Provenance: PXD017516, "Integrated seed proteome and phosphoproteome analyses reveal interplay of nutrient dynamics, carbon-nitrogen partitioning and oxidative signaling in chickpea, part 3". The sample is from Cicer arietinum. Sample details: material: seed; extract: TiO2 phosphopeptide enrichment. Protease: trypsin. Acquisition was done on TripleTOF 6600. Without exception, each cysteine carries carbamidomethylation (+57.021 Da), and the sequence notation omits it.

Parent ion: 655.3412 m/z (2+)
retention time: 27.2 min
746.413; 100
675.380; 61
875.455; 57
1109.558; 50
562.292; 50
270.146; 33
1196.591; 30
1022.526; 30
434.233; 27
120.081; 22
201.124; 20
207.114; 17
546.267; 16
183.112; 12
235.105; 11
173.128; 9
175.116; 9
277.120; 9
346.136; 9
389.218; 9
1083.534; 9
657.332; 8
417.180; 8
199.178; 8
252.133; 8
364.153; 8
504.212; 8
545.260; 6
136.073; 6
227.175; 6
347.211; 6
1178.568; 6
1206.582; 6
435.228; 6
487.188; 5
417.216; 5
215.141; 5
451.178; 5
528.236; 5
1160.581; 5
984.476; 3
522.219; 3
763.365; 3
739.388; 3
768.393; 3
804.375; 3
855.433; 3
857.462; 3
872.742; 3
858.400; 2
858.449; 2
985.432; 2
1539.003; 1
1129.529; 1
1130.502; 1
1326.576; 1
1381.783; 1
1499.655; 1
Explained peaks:
y1 175.12
y3 347.21
y4 434.23
y5 562.29
y6 675.38
y7 746.41
y8 875.46
y9 1022.53
y10 1109.56
y11 1196.59
b2 201.12
b4 435.23
y5-NH3 545.26
y8-H2O 857.46
y10-H2O²⁺ 546.27
y11-H2O 1178.57
b2-H2O 183.11
b3-H2O 270.15
b4-H2O 417.22
b8-H2O 858.45
a2 173.13
int SF-CO 207.11
int SF 235.11
int FE 277.12
int SFE 364.15
imm(F) 120.08
Peptide candidates:
  LSSFEALQSATR - 99%
Modifications: none; Molecular formula: C56H92N16O20; Calculated monoisotopic mass: 1308.6674 Da; Share of listed intensity explained: 80%; Bond coverage: 10 of 11; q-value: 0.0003; Order taken from the database: A10-T11